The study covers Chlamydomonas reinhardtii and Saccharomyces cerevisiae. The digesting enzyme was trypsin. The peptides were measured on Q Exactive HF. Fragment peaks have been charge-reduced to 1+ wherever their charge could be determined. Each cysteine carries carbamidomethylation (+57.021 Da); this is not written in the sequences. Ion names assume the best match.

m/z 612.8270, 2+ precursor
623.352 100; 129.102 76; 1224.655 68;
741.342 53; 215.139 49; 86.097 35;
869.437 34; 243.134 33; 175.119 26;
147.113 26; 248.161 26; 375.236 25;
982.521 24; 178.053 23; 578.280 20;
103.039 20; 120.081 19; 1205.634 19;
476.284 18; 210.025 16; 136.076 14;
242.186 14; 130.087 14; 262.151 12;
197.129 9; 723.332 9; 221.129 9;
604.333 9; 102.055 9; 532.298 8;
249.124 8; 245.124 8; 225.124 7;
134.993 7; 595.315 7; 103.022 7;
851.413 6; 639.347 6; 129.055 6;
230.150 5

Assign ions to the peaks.
* 86.097 = imm L/I
* 102.055 = a1
* 129.102 = y1-H2O
* 130.087 = y1-NH3
* 136.076 = imm Y
* 147.113 = y1
* 215.139 = a2
* 225.124 = b2-H2O
* 230.150 = y2-H2O
* 242.186 = int LK
* 243.134 = b2
* 248.161 = y2
* 578.280 = y5
* 723.332 = y6-H2O
* 741.342 = y6
* 869.437 = y7
* 982.521 = y8
* 1224.655 = parent

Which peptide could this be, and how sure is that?
ELLKYSNETK
Est. probability: 99%

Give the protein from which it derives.
Large ribosomal subunit protein uL1A (RPL1A, P0CX43, Saccharomyces cerevisiae), residues 15 to 24.

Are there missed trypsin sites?
The number of missed sites is 1: after K4.

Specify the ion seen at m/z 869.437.
m/z 869.437 is due to y7, that is, the last 7 residues (KYSNETK), charge 1+.